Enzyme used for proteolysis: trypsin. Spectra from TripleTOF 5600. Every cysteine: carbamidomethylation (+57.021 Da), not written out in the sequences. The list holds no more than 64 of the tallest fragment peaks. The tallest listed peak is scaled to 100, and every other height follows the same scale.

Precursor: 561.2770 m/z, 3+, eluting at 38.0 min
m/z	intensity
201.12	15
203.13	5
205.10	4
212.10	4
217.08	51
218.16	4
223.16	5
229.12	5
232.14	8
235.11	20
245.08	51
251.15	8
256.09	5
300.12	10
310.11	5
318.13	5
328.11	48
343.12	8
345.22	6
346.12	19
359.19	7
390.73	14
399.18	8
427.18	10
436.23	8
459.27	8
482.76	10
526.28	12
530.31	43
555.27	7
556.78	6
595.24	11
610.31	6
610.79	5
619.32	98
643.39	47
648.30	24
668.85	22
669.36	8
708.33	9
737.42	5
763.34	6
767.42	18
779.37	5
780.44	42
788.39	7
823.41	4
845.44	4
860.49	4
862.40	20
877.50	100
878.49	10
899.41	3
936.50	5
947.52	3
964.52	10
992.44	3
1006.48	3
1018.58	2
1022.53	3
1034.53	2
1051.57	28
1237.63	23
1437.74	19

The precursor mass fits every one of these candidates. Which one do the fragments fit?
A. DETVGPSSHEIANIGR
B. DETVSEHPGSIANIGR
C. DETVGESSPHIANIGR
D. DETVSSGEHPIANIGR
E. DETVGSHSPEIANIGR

DETVGESSPHIANIGR, labeled C. Matches among the b and y ions: 11 for A, 11 for B, 18 for C, 12 for D and 11 for E.

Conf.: 0.99
Fragment matches:
232.14 → y2 +GR
345.22 → y3 +I
459.27 → y4 +N
530.31 → y5 +A
643.39 → y6 +I
780.44 → y7 +H
390.73 → y7^2
877.50 → y8 +P
964.52 → y9 +S
482.76 → y9^2
1051.57 → y10 +S
526.28 → y10^2
1237.63 → y12 +GE
619.32 → y12^2
668.85 → y13^2 +V
1437.74 → y14 +T
245.08 → b2 +DE
346.12 → b3 +T
947.52 → y9-17
1034.53 → y10-17
610.31 → y12-18^2
328.11 → b3-18
427.18 → b4-18
217.08 → a2
318.13 → a3
555.27 → parent-18^3
201.12 → internal TV
223.16 → internal HI-28
251.15 → internal HI
436.23 → internal HIAN